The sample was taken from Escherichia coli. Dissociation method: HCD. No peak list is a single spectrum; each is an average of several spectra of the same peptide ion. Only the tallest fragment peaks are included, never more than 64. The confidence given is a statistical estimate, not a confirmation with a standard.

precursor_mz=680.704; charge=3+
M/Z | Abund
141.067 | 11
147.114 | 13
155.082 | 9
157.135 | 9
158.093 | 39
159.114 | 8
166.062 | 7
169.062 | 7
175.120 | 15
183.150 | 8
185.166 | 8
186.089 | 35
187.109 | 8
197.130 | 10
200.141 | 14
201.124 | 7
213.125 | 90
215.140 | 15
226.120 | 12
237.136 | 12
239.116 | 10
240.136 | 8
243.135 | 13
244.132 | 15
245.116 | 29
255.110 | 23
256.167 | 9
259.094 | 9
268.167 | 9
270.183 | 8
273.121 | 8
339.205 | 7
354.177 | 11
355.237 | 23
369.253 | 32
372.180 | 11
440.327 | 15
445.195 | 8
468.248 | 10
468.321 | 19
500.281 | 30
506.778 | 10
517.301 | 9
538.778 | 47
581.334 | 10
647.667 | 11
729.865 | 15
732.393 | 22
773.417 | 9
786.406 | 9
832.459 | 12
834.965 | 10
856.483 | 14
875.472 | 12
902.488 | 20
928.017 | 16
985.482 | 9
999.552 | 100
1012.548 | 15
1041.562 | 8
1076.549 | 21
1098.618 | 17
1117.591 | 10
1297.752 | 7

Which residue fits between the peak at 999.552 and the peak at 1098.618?
The difference is 99.066, which corresponds to valine (V), residue mass 99.068.

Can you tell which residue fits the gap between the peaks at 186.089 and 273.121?
Measured gap 87.032 versus residue mass 87.032: a match to serine (S).

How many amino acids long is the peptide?
Its length is 20 residues.

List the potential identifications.
NASVEEIAKVPGISQGLAEK
Confidence: high, 99%

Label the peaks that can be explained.
y_1 at 147.114, int(PG) at 155.082, a_2 at 158.093, int(SV-CO) at 159.114, b_2-NH3 at 169.062, b_2 at 186.089, int(SV) at 187.109, int(VP) at 197.130, int(AK) at 200.141, int(IS) at 201.124, int(EI-CO) at 215.140, int(EI) at 243.135, b_3-H2O at 255.110, int(EE) at 259.094, int(PGI) at 268.167, b_3 at 273.121, b_4-H2O at 354.177, int(EEI) at 372.180, int(SVEE) at 445.195, y_10 2+ at 500.281, y_5 at 517.301, y_7 at 732.393, y_16 2+ at 834.965, y_18 2+ at 928.017, y_10 at 999.552, b_10 at 1041.562, y_11 at 1098.618, y_13 at 1297.752

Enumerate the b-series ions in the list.
b2, b3 and b10.

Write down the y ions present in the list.
y1, y5, y7, y10, y11, y13, y16 and y18.

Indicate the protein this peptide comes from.
UvrABC system protein C (uvrC, P0A8G0), residues 584 to 603.

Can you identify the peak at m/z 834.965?
Ion y_16 2+ is the peak at m/z 834.965: the last 16 residues (EEIAKVPGISQGLAEK), charge 2+.